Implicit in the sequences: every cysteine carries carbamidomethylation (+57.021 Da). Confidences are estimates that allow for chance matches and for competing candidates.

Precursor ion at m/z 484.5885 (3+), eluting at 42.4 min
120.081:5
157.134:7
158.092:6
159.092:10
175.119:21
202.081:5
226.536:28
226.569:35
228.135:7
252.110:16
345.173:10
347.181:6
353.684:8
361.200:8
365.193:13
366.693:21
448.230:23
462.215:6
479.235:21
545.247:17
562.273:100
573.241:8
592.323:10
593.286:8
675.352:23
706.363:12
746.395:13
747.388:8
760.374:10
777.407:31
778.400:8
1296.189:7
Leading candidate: INHNINALNSWR - confident, 99%
PTMs: none; Formula: C63H98N22O18; Monoisotopic mass: 1450.7429 Da; Explained intensity: 73%; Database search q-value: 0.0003; Source protein: Flagellin (Ferpe_1849, H9UEF6); Residues: 3-14; Order taken from the database: I1-N2
Ions assigned: {"y(1)-NH3": 158.092, "imm(W)": 159.092, "y(1)": 175.119, "internal NS": 202.081, "b(2)": 228.135, "internal NH": 252.110, "b(6)-NH3^2+": 345.173, "b(3)-H2O": 347.181, "b(6)^2+": 353.684, "y(2)": 361.200, "b(3)": 365.193, "y(3)": 448.230, "b(4)-NH3": 462.215, "b(4)": 479.235, "y(4)-NH3": 545.247, "y(4)": 562.273, "b(5)": 592.323, "y(5)": 675.352, "b(6)": 706.363, "y(6)": 746.395, "b(7)-NH3": 760.374, "b(7)": 777.407}

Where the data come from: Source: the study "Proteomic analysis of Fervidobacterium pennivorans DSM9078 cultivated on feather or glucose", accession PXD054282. Origin (species): Fervidobacterium pennivorans DSM 9078. Recorded for this sample: strain: DSM 9078; genome: CP003260. The digesting enzyme was trypsin. MS instrument: Orbitrap Exploris 480.